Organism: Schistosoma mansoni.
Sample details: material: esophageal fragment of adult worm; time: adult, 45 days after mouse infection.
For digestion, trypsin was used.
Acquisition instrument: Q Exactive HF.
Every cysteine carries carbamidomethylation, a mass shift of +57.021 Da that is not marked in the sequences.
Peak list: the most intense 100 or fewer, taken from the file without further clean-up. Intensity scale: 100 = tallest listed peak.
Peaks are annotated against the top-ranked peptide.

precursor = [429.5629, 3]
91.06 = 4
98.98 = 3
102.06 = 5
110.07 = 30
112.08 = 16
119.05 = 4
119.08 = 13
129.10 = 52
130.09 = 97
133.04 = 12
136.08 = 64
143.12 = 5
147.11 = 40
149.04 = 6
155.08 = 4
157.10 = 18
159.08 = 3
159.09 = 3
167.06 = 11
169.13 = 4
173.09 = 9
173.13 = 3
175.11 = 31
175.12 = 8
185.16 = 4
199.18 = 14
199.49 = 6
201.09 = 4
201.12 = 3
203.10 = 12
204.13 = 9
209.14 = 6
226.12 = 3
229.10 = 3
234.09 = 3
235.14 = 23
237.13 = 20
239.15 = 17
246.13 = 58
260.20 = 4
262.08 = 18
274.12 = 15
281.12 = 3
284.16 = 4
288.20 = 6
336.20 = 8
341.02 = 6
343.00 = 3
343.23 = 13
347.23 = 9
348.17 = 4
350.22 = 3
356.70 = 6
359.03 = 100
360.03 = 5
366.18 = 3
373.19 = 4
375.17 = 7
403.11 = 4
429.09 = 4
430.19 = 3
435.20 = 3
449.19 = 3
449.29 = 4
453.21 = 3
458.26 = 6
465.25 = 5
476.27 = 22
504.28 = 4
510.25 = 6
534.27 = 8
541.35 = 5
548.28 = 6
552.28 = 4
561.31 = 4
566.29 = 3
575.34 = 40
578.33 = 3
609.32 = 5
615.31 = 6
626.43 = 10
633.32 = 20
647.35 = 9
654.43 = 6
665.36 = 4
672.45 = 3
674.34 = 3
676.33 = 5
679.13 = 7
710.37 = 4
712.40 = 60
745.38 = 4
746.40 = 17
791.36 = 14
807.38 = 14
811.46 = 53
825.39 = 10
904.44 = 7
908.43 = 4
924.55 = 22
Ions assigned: 102.06 [imm E], 110.07 [imm H], 129.10 [y1-H2O], 130.09 [y1-NH3], 133.04 [imm C(cam)], 147.11 [y1], 175.11 [a2], 203.10 [b2], 260.20 [y2], 336.20 [internal-VHV], 347.23 [y3], 348.17 [internal-HVE-H2O], 350.22 [internal-IVH], 356.70 [y6++], 366.18 [internal-HVE], 373.19 [internal-CIV], 375.17 [internal-TCI], 449.29 [internal-IVHV], 453.21 [internal-HVES], 458.26 [y4-H2O], 465.25 [internal-VHVE], 476.27 [y4], 510.25 [internal-CIVH], 575.34 [y5], 712.40 [y6], 811.46 [y7], 924.55 [y8]
Interpretation: TTCIVHVESIK, secure, 99%
Formula: C55H95N15O18S
Monoisotopic mass: 1285.6700 Da
Intensity explained: 43%
Cleavages seen: 9 of 10
Protein match: Titin (A0A5K4F423)
Protein positions: 8360-8370